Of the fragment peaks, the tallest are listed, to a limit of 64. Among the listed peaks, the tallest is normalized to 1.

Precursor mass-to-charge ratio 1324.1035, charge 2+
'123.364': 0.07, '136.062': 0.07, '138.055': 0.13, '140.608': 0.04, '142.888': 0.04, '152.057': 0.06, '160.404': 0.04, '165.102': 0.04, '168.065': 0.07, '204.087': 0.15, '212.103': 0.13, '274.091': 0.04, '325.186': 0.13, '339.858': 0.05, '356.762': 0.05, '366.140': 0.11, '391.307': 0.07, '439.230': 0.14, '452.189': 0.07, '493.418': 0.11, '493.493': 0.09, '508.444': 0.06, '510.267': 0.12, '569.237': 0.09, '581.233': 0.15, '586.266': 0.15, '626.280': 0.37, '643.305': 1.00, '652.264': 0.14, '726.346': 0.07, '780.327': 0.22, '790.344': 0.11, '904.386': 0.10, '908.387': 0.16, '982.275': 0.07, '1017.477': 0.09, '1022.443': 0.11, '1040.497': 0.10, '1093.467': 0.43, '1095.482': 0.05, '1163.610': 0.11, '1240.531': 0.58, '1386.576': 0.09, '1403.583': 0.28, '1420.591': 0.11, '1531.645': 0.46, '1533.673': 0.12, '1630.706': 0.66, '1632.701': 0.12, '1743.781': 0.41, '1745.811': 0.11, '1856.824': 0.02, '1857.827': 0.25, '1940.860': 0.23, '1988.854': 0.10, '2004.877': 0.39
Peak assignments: 212.103 -> int(PN), 325.186 -> int(PNL), 439.230 -> int(PNLN), 452.189 -> b4, 510.267 -> int(PNLNA), 581.233 -> b5, 626.280 -> y6-NH3, 643.305 -> y6, 652.264 -> b6, 726.346 -> y7-CH4SO, 780.327 -> b7, 790.344 -> y7, 904.386 -> y8, 908.387 -> b8, 1017.477 -> y9, 1022.443 -> b9, 1093.467 -> b10, 1240.531 -> b11, 1386.576 -> b12-NH3, 1403.583 -> b12, 1531.645 -> b13, 1630.706 -> b14, 1743.781 -> b15, 1857.827 -> b16, 2004.877 -> b17
Rank 1: AQHDEAQQNAFYQVLNM[Oxidation]PNLNAD, 99%
Mods: oxidation on M17; Molecular formula: C112H167N33O40S; Theoretical neutral mass: 2646.1769 Da; Error: +5.9 ppm; Cleavages seen: 14 of 22; Organism: Staphylococcus aureus; Observed mass: 2646.192 Da; Residues the ladder does not order: A1-D4, P18-D23

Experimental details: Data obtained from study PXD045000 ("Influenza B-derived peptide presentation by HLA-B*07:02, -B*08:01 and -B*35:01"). Sample source (organism): Homo sapiens. A protease was not used on the sample before the peptides were measured. Data acquired on Q Exactive.